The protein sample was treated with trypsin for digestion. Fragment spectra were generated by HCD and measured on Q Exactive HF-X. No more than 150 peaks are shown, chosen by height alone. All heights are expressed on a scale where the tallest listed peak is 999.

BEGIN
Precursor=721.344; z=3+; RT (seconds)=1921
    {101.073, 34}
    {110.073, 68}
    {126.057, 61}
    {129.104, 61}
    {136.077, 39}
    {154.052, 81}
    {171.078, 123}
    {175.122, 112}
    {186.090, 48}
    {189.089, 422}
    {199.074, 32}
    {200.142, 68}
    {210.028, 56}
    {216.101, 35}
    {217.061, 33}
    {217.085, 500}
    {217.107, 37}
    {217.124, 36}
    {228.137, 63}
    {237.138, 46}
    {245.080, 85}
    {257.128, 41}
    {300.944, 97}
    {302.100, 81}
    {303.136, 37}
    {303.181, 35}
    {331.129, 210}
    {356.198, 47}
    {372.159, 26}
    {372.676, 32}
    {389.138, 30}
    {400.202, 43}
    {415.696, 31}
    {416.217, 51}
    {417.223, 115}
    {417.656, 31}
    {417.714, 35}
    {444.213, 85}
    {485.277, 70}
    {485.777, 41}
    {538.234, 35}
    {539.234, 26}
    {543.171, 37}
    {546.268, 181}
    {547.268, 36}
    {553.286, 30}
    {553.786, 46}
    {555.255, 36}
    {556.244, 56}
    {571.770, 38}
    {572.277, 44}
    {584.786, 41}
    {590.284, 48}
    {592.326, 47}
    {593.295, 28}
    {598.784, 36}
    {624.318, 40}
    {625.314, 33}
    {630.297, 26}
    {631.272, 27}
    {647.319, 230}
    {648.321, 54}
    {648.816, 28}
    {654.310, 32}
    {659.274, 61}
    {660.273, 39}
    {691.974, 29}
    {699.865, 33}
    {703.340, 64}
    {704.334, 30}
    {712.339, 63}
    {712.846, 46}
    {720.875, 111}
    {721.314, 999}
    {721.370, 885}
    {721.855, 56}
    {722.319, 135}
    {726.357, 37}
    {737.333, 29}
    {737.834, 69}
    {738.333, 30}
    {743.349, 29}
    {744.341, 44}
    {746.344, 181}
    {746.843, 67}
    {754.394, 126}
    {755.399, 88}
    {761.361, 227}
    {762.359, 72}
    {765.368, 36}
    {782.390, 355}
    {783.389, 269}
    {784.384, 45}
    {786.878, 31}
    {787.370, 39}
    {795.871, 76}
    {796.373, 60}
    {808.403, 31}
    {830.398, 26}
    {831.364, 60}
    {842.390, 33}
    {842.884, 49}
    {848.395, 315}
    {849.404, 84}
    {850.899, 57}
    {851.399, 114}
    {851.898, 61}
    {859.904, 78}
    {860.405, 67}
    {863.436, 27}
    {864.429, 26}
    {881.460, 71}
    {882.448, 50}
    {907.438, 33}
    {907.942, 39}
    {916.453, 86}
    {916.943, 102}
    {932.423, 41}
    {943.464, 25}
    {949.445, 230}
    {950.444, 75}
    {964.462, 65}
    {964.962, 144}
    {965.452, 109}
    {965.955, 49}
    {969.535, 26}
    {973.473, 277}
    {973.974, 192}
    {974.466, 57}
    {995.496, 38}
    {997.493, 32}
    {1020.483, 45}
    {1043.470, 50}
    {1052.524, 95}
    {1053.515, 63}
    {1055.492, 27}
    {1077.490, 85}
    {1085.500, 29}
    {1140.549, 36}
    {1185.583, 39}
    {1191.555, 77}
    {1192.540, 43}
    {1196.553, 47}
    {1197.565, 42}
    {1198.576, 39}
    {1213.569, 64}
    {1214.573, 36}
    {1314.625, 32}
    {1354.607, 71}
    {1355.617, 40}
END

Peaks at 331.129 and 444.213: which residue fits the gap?
The separation is 113.084, consistent with leucine or isoleucine (L/I) at residue mass 113.084.

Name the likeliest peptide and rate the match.
SENLQVHYNGATSNTENQR (prob. 0.99)

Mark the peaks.
  101.07 immonium Q
  110.07 immonium H
  136.08 immonium Y
  175.12 y1
  189.09 a2
  199.07 b2-H2O
  200.14 internal NL-CO
  216.10 internal NT
  217.09 b2
  228.14 internal NL
  237.14 internal VH
  303.14 a3
  303.18 y2
  331.13 b3
  356.20 internal NLQ
  372.16 internal ENQ
  372.68 y6-NH3++
  400.20 y3-NH3
  415.70 y7-H2O++
  416.22 a4
  417.22 y3
  444.21 b4
  546.27 y4
  547.27 y4 isotope
  555.26 b5-NH3
  571.77 b10++
  572.28 b5
  598.78 b11-NH3++
  630.30 y5-NH3
  647.32 y5
  648.32 y5 isotope
  654.31 b6-NH3
  737.33 y13-H2O++
  737.83 y13-NH3++
  738.33 y13-NH3++ isotope
  743.35 y6-H2O
  744.34 y6-NH3
  746.34 y13++
  746.84 y13++ isotope
  761.36 y6
  762.36 y6 isotope
  786.88 y14-H2O++
  787.37 y14-NH3++
  795.87 y14++
  796.37 y14++ isotope
  808.40 b7
  830.40 y7-H2O
  831.36 y7-NH3
  848.40 y7
  849.40 y7 isotope
  850.90 y15-H2O++
  851.40 y15-NH3++
  851.90 y15-NH3++ isotope
  859.90 y15++
  860.41 y15++ isotope
  907.44 y16-H2O++
  907.94 y16-H2O++ isotope
  916.45 y16++
  932.42 y8-NH3
  949.45 y8
  950.44 y8 isotope
  964.46 y17-H2O++
  964.96 y17-NH3++
  973.47 y17++
  973.97 y17++ isotope
  1020.48 y9
  1077.49 y10
  1085.50 b9
  1185.58 a11
  1191.56 y11
  1196.55 b11-NH3
  1197.57 b11-NH3 isotope
  1198.58 b11-NH3 2nd isotope
  1213.57 b11
  1214.57 b11 isotope
  1314.63 b12
  1354.61 y12
  1355.62 y12 isotope
Apparently also in the isolation window: DEGSGNVGTTNSFR (2+), giving b2 245.08, b3 302.10, b4 389.14, y5 624.32, b7 659.27, y7 782.39, y8 881.46, y9 995.50, y10 1052.52